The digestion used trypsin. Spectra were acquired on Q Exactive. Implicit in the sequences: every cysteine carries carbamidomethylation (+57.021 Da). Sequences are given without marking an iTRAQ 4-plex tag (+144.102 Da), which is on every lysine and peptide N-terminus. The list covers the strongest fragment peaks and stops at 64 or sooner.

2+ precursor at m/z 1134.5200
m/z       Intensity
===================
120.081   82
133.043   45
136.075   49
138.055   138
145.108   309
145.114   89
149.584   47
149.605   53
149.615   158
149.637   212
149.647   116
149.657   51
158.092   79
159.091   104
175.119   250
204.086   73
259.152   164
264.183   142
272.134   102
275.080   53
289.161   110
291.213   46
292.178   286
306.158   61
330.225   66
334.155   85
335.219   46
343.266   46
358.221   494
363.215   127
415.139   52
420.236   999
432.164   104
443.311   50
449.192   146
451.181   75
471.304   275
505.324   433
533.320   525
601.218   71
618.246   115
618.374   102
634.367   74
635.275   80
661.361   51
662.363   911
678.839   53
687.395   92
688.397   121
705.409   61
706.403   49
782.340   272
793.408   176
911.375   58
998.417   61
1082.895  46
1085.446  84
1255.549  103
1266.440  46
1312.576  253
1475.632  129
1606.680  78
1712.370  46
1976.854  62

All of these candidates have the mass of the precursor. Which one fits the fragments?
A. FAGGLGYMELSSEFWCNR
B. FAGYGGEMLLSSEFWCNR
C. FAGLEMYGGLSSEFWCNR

FAGLEMYGGLSSEFWCNR, labeled C.

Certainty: 99%
Interpreted peaks:
y1+ 175.119
y2+ 289.161
y3+ 449.192
y4+ 635.275
y5+ 782.340
y6+ 911.375
y7+ 998.417
y8+ 1085.446
y10+ 1255.549
y11+ 1312.576
y12+ 1475.632
y13+ 1606.680
y17+ 1976.854
b1+ 292.178
b2+ 363.215
b3+ 420.236
b4+ 533.320
b5+ 662.363
b6+ 793.408
y1-NH3+ 158.092
y2-NH3+ 272.134
y3-NH3+ 432.164
y4-NH3+ 618.246
a1+ 264.183
a2+ 335.219
a4+ 505.324
a5+ 634.367
int(CN) 275.080
int(FW-CO) 306.158
int(FW) 334.155
int(SSEF) 451.181
Imm-F 120.081
Imm-C(cam) 133.043
Imm-Y 136.075
Imm-W 159.091
tag ion 145.108